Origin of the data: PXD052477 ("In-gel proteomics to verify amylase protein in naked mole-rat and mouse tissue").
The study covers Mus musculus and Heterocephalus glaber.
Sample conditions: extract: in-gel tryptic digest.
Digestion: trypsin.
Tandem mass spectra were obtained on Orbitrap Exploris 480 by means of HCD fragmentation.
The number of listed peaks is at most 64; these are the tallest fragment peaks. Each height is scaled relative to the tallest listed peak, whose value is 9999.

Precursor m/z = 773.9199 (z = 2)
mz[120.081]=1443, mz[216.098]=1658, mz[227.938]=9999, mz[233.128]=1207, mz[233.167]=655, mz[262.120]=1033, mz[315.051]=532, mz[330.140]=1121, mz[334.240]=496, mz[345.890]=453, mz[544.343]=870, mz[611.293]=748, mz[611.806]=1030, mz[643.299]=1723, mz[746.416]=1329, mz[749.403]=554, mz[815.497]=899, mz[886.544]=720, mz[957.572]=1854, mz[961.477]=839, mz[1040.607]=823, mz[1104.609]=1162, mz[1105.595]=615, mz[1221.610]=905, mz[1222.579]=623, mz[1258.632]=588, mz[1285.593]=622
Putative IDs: {"SQNIM[Oxidation]AAASIANIVK": "99%"}
Chemical formula: C65H115N19O22S
Monoisotopic mass: 1545.8185 Da
Mass error: +4.4 ppm
Explained intensity: 26%
Bond coverage: 7 of 14
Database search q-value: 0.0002
Observed mass: 1545.825 Da
Peak identities:
m/z 216.10: b2
m/z 330.14: b3
m/z 544.34: y5
m/z 815.50: y8
m/z 886.54: y9
m/z 957.57: y10
m/z 1040.61: y11-CH4SO
m/z 1104.61: y11